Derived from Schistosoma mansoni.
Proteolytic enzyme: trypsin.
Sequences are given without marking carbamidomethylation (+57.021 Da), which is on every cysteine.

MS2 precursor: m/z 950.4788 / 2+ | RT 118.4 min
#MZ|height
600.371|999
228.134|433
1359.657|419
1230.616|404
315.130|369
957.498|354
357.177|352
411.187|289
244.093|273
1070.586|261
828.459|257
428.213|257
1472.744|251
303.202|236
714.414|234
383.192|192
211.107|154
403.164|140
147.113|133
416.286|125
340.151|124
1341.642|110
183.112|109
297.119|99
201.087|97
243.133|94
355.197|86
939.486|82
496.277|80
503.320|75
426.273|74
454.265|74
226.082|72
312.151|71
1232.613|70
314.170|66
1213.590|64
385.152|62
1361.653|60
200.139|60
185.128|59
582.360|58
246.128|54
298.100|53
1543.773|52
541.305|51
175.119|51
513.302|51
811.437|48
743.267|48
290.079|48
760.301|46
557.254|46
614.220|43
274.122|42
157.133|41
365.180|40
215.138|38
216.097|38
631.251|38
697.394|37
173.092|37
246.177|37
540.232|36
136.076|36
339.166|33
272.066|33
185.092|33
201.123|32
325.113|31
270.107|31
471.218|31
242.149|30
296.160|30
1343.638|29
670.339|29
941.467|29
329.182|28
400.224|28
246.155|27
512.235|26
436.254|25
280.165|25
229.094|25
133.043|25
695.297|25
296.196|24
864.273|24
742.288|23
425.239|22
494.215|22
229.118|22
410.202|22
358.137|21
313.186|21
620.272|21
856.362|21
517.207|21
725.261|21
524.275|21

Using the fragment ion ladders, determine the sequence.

Neutral mass 1898.943 Da (precursor m/z 950.4788, 2+).

With water plus a proton (19.018) as the starting point, the y ladder from the C-terminus reads:
y1 147.113: +128.095 = K
y2 246.177: +99.064 = V
y3 303.202: +57.025 = G
y4 416.286: +113.084 = L/I
y5 503.320: +87.034 = S
y6 600.371: +97.051 = P
y7 714.414: +114.043 = N
y8 828.459: +114.045 = N
y9 957.498: +129.039 = E
y10 1070.586: +113.088 = L/I
y11 1230.616: +160.030 = C(+57.02)
y12 1359.657: +129.041 = E
y13 1472.744: +113.087 = L/I
y14 1543.773: +71.029 = A
Difference between MH+ and the last y ion: 356.18 = a gap (residues unknown)

b ladder as read from the N-terminus, with a proton (1.007) as the base:
b2 228.134: +227.127 = perhaps A + R, or L/I + N, or Q + V (order unknown)
b3 357.177: +129.043 = E
b4 428.213: +71.036 = A
b6 670.339: +242.126 = perhaps E + L/I, or K + N (order unknown)

These steps get as far as [227.127]EALECLENNPSLGVK, leaving the gaps open. Leu and Ile weigh the same, so both are written L.

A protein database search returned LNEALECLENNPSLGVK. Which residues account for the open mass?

Gap 227.127 -> LN (227.127)
Whole peptide: calculated 1898.941 Da, measured 1898.943.

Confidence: 99%
Peak identities: {"y6": 600.37, "b2": 228.13, "y12": 1359.66, "y11": 1230.62, "NEA internal": 315.13, "y9": 957.50, "b3": 357.18, "b4-NH3": 411.19, "NE internal": 244.09, "y10": 1070.59, "y8": 828.46, "b4": 428.21, "y13": 1472.74, "y3": 303.20, "y7": 714.41, "b2-NH3": 211.11, "LEC internal": 403.16, "y1": 147.11, "y4": 416.29, "b3-NH3": 340.15, "y12-H2O": 1341.64, "SL-H2O internal": 183.11, "NEA-H2O internal": 297.12, "EA internal": 201.09, "LE internal": 243.13, "PSLG internal": 355.20, "y9-H2O": 939.49, "y5": 503.32, "PSLGV internal": 454.27, "NE-H2O internal": 226.08, "EAL internal": 314.17, "y11-NH3": 1213.59, "LEC-H2O internal": 385.15, "a2": 200.14, "AL internal": 185.13, "y6-H2O": 582.36, "CL-CO internal": 246.13, "y14": 1543.77, "y8-NH3": 811.44, "EC internal": 290.08, "CL internal": 274.12, "AL-CO internal": 157.13, "LE-CO internal": 215.14, "NE-CO internal": 216.10, "y7-NH3": 697.39, "EA-CO internal": 173.09, "y2": 246.18, "b3-H2O": 339.17, "PS internal": 185.09, "SL internal": 201.12, "LENN internal": 471.22, "EAL-H2O internal": 296.16, "b6": 670.34, "prec-H2O(2+)": 941.47, "a3": 329.18, "NN internal": 229.09, "imm(C(cam))": 133.04, "b4-H2O": 410.20, "ENN internal": 358.14, "CLEN internal": 517.21, "b5-NH3": 524.28}